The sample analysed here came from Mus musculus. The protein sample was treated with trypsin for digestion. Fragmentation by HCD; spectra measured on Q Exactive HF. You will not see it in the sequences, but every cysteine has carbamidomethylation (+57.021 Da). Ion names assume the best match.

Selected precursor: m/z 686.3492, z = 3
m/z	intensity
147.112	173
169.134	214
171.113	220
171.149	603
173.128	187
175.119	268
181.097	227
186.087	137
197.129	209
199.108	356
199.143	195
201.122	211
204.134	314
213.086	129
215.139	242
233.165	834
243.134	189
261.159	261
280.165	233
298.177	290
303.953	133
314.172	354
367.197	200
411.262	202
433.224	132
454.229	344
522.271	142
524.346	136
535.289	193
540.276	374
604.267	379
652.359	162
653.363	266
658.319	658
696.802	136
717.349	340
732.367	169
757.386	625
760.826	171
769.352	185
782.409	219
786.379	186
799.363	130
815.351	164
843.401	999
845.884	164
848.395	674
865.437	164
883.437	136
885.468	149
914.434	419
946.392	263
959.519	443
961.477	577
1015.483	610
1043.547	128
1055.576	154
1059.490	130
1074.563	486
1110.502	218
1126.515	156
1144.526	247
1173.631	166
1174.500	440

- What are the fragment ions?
  843.401 y8, 233.165 a2, 658.319 y6, 1015.483 y10, 914.434 y9, 540.276 internal PTVGGQ, 454.229 y4, 204.134 y2, 261.159 b2, 1144.526 y11, 367.197 y3, 786.379 y7, 769.352 y7-NH3, 147.112 y1, 1126.515 y11-H2O

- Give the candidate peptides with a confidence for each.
  FLPTVGGQLETAGQGFSYGK
Posterior probability: 0.99
Likely interfering peptide: TPVLLMLGQEDR (2+), giving 175.119 y1, 199.108 b2, 298.177 b3, 411.262 b4, 524.346 b5, 604.267 y5, 717.349 y6, 848.395 y7, 961.477 y8, 1074.563 y9, 1173.631 y10